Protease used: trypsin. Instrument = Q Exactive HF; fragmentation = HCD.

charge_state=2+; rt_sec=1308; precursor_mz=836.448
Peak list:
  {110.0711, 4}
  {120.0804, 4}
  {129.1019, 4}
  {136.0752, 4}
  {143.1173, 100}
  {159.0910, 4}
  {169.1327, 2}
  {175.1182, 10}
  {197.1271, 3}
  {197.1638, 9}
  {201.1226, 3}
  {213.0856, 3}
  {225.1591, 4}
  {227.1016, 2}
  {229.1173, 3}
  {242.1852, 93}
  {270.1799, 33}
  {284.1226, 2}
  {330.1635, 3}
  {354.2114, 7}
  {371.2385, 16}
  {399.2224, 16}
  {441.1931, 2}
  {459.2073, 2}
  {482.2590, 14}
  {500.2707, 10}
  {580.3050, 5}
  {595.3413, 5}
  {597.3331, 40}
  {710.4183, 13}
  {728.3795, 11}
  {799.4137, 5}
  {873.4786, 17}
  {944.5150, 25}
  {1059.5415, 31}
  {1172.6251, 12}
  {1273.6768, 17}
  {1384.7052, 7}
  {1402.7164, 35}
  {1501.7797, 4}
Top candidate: [Carbamidomethyl]-LVETLDAYIPEPVR (85%)
Modified residues: carbamidomethylation on the N-terminus | Molecular formula: C76H122N18O24 | Matched intensity: 94% | Bond coverage: 12 of 13 | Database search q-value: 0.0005
Matched peaks: Imm-Y (136.0752); a1 (143.1173); int PV-CO (169.1327); y1 (175.1182); int PV (197.1271); int VE-CO (201.1226); int PE (227.1016); int VE (229.1173); a2 (242.1852); b2 (270.1799); int VET (330.1635); y3-NH3 (354.2114); y3 (371.2385); b3 (399.2224); int ETLD (459.2073); b4-H2O (482.2590); b4 (500.2707); y5-NH3 (580.3050); b5-H2O (595.3413); y5 (597.3331); y6 (710.4183); b6 (728.3795); b7 (799.4137); y7 (873.4786); y8 (944.5150); y9 (1059.5415); b10 (1172.6251); y11 (1273.6768); y12-H2O (1384.7052); y12 (1402.7164); y13 (1501.7797)